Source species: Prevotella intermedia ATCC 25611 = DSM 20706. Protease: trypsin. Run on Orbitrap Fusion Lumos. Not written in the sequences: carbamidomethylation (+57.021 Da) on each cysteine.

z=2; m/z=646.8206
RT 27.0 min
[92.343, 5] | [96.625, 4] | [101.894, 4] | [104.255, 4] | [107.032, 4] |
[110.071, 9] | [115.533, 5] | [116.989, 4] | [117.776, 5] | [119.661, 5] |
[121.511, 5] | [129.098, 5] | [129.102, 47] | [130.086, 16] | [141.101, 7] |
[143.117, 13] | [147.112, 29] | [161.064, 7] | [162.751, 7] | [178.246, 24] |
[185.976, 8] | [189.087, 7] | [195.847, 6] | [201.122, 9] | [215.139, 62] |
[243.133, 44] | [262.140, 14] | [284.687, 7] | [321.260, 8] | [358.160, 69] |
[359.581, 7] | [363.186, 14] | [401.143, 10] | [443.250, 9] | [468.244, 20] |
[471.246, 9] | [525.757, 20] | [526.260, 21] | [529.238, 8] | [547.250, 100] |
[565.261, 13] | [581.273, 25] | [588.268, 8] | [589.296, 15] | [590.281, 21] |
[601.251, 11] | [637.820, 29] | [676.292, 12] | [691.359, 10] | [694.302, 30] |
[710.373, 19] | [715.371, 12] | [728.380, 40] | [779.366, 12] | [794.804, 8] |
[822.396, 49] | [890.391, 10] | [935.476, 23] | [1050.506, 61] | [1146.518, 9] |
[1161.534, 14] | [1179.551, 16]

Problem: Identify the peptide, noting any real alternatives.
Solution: LEDLKEW(+15.99)TDK
Assignment confidence: probable

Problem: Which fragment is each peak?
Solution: 129.10 y1-H2O, 130.09 y1-NH3, 147.11 y1, 215.14 a2, 243.13 b2, 262.14 y2, 358.16 b3, 363.19 y3, 443.25 a4, 468.24 y7(2+), 471.25 b4, 525.76 y8(2+), 526.26 y8(2+) iso1, 547.25 y4-H2O, 565.26 y4, 581.27 y9-H2O(2+), 590.28 y9(2+), 637.82 prec-H2O(2+), 676.29 y5-H2O, 694.30 y5, 710.37 b6-H2O, 728.38 b6, 822.40 y6, 935.48 y7, 1050.51 y8, 1146.52 b9, 1161.53 y9-H2O, 1179.55 y9

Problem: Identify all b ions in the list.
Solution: b2, b3, b4, b6 and b9.

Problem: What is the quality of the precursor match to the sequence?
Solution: Calculation gives m/z 646.8221, hence an error of -2.3 ppm.